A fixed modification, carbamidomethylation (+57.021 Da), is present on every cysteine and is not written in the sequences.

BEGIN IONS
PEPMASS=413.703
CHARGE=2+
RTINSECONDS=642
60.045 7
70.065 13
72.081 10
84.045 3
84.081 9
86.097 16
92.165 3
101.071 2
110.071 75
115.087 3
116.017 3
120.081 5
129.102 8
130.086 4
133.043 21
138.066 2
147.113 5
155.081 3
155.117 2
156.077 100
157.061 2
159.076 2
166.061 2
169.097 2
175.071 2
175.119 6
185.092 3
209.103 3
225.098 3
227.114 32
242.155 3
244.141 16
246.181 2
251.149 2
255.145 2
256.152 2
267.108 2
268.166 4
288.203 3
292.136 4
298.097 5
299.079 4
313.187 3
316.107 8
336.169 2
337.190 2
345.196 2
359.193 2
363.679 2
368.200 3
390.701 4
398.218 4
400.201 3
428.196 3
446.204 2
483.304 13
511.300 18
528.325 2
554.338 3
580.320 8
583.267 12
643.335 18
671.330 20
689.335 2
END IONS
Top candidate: SRPGLCH, favoured, 80%
Ions assigned: 156.077: y1 | 316.107: y2 | 583.267: y5 | 292.136: y5++ | 244.141: b2 | 398.218: b4 | 511.300: b5 | 256.152: b5++ | 671.330: b6 | 336.169: b6++ | 138.066: y1-H2O | 298.097: y2-H2O | 227.114: b2-NH3 | 60.045: a1 | 483.304: a5 | 643.335: a6 | 155.081: int. PG | 268.166: int. PGL | 428.196: int. PGLC | 70.065: imm P | 86.097: imm L/I | 110.071: imm H | 133.043: imm C(cam)

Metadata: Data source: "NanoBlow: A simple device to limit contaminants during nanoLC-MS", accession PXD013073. The sample under study is from Mus musculus. Experimental condition: material: brain tryptic digest; dose: 500 ng peptide injected. enzyme=trypsin. Instrument: Q Exactive; fragmentation: HCD.